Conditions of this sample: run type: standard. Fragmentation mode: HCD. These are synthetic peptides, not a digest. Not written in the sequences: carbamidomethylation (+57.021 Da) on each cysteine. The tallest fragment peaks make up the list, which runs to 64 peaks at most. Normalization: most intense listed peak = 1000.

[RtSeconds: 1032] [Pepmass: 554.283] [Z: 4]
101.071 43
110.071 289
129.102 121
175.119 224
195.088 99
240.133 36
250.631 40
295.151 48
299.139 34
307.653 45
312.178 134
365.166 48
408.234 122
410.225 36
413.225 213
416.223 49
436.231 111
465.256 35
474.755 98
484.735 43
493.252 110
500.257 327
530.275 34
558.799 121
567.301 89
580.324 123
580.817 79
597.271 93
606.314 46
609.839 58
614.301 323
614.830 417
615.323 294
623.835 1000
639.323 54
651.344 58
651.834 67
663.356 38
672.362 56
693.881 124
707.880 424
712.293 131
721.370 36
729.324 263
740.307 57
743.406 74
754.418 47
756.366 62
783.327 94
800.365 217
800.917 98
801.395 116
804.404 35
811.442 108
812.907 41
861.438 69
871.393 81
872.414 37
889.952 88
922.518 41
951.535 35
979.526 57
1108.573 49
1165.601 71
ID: LGQHGPLTGRAASPAADNSTHR
Est. probability: 0.99
PTMs: none
Monoisotopic mass: 2213.1050 Da
Observed mass: 2213.103 Da
Peak annotations: 101.071 -> Imm-Q | 110.071 -> Imm-H | 175.119 -> y1 | 195.088 -> internal-HG | 240.133 -> internal-PAA | 250.631 -> y4^2 | 295.151 -> y2-NH3 | 299.139 -> y5-NH3^2 | 307.653 -> y5^2 | 312.178 -> y2 | 365.166 -> y6^2 | 408.234 -> a4 | 413.225 -> y3 | 416.223 -> b13^3 | 436.231 -> b4 | 465.256 -> a5 | 484.735 -> y9^2 | 493.252 -> b5 | 500.257 -> y4 | 580.324 -> b12^2 | 597.271 -> y5-NH3 | 614.301 -> y5 | 614.830 -> b13-H2O^2 | 615.323 -> b13-NH3^2 | 623.835 -> b13^2 | 639.323 -> y19^3 | 663.356 -> b14-H2O^2 | 672.362 -> b14^2 | 707.880 -> b15^2 | 712.293 -> y6-NH3 | 729.324 -> y6 | 743.406 -> b16^2 | 756.366 -> y15^2 | 783.327 -> y7-NH3 | 800.365 -> y7 | 800.917 -> b17^2 | 804.404 -> y16-NH3^2 | 812.907 -> y16^2 | 861.438 -> y17^2 | 871.393 -> y8 | 889.952 -> y18^2